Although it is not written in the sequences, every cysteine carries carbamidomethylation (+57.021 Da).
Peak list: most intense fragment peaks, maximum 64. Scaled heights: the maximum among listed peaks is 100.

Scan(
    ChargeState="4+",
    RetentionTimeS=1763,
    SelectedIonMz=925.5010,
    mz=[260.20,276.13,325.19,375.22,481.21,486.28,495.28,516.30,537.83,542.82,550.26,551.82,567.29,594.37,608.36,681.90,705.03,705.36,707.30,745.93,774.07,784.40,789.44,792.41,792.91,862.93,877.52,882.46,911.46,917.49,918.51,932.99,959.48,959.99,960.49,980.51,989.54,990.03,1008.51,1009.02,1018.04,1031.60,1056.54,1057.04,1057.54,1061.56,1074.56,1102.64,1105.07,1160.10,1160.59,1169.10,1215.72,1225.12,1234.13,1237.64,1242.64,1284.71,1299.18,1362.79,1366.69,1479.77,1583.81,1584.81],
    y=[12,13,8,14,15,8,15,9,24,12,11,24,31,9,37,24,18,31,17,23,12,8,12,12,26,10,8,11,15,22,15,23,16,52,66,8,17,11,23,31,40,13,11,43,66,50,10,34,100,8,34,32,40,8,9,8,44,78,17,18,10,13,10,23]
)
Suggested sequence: AIKGPHLANSILFQSSGLTNGIIEEKDIHEELPK, probability 0.90
Formula: C165H268N44O52
Theoretical neutral mass: 3697.9679 Da
Precursor error: +1.9 ppm
Protein match: Guanine nucleotide-binding protein-like 3 (GNL3, Q9BVP2)
Measured neutral mass: 3697.975 Da
Order taken from the database: A1-S10, G17-L18, N20-I22, E25-K26, D27-K34
Interpreted peaks: 980.51 y8, 1237.64 y10, 1366.69 y11, 1479.77 y12, 882.46 y15^2, 932.99 y16^2, 1018.04 y18^2, 1061.56 y19^2, 1105.07 y20^2, 1169.10 y21^2, 1242.64 y22^2, 1299.18 y23^2, 495.28 b10^2, 1102.64 b11, 551.82 b11^2, 1215.72 b12, 608.36 b12^2, 1362.79 b13, 681.90 b13^2, 745.93 b14^2, 789.44 b15^2, 1160.10 y21-18^2, 1160.59 y21-17^2, 1234.13 y22-17^2, 486.28 b10-18^2, 542.82 b11-18^2, 276.13 int. FQ

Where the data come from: The sample analysed here came from Homo sapiens. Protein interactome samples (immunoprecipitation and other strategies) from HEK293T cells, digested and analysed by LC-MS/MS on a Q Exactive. Conditions of this sample: strain: HEK293T; material: cells; treatment: MAGED2 wild type bait; genotype: MAGED2 wild type. Digestion of the proteins employed trypsin. Fragmentation = HCD.